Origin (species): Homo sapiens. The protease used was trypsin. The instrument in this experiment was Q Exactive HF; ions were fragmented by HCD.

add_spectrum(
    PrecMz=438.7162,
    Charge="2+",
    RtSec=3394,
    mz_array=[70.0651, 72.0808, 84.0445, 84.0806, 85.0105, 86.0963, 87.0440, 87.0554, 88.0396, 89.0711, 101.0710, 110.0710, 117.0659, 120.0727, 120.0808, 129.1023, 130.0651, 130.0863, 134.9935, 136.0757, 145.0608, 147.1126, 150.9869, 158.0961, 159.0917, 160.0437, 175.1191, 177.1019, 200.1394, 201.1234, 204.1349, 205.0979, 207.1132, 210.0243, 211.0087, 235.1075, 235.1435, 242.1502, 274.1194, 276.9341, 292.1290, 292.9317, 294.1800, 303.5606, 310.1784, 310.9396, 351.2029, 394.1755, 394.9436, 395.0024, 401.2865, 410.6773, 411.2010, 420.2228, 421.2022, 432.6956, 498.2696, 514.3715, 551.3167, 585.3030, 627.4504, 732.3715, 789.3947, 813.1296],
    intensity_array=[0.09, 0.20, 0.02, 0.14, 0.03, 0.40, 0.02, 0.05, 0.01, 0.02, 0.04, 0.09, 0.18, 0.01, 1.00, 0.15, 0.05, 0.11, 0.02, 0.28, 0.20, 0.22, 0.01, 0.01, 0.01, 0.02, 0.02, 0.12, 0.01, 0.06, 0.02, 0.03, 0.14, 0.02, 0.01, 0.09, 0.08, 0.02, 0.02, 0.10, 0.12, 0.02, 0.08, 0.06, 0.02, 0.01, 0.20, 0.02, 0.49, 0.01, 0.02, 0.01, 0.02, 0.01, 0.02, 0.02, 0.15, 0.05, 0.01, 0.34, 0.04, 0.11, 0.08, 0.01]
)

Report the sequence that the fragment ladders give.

Precursor (2+) at m/z 438.7162: neutral mass 875.418 Da.

The y series is read from the C-terminus and starts from water plus a proton (19.018):
y1 147.1126: +128.0948 = K
y2 294.1800: +147.0674 = F
y3 351.2029: +57.0229 = G
y4 498.2696: +147.0667 = F
y5 585.3030: +87.0334 = S
y6 732.3715: +147.0685 = F
y7 789.3947: +57.0232 = G
Gap between the last y ion and the whole peptide (MH+): 87.03 = S

Beginning at a proton (1.007), read the b ions from the N-terminus:
b2 145.0608: +144.0535 = a gap consistent with G + S
b3 292.1290: +147.0682 = F

The match is the peptide SGFSFGFK. Its calculated mass is 875.418 Da.

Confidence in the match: firm
Peak annotations:
- imm(K-NH3), 84.0806
- a2, 117.0659
- imm(F), 120.0808
- y1-H2O, 129.1023
- y1-NH3, 130.0863
- b2, 145.0608
- y1, 147.1126
- int GF-CO, 177.1019
- int GF, 205.0979
- int FS-CO, 207.1132
- int FS, 235.1075
- b3-H2O, 274.1194
- b3, 292.1290
- y2, 294.1800
- y3, 351.2029
- y4, 498.2696
- y5, 585.3030
- y6, 732.3715
- y7, 789.3947